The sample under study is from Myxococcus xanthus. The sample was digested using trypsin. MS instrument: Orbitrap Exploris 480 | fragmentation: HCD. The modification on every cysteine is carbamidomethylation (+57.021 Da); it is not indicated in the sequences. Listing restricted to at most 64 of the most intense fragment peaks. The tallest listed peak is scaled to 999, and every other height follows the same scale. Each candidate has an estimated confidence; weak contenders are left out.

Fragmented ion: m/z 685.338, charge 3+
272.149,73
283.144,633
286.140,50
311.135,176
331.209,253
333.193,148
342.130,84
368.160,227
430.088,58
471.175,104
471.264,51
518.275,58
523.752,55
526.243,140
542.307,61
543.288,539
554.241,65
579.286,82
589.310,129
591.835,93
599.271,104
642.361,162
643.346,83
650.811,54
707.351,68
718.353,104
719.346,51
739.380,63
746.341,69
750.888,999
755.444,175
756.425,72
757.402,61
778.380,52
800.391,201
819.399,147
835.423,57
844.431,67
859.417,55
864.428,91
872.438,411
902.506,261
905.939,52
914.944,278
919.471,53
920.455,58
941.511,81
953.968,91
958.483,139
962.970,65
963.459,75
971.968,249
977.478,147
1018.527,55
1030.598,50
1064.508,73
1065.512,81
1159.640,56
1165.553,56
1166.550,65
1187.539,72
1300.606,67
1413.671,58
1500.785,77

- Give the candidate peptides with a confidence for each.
  FYGWPEDEKFLVPDGVR
Reliability: near certain

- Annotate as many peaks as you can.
  272.15 is y5++, 283.14 is a2, 311.14 is b2, 331.21 is y3, 342.13 is internal PED, 368.16 is b3, 471.18 is internal PEDE, 526.24 is a4, 543.29 is y5, 554.24 is b4, 599.27 is internal PEDEK, 642.36 is y6, 750.89 is y13++, 755.44 is y7, 835.42 is y14-NH3++, 872.44 is y15++, 902.51 is y8, 953.97 is y16++, 1030.60 is y9, 1159.64 is y10, 1500.79 is y13

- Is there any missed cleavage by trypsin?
  Count: 1. Location: after K9.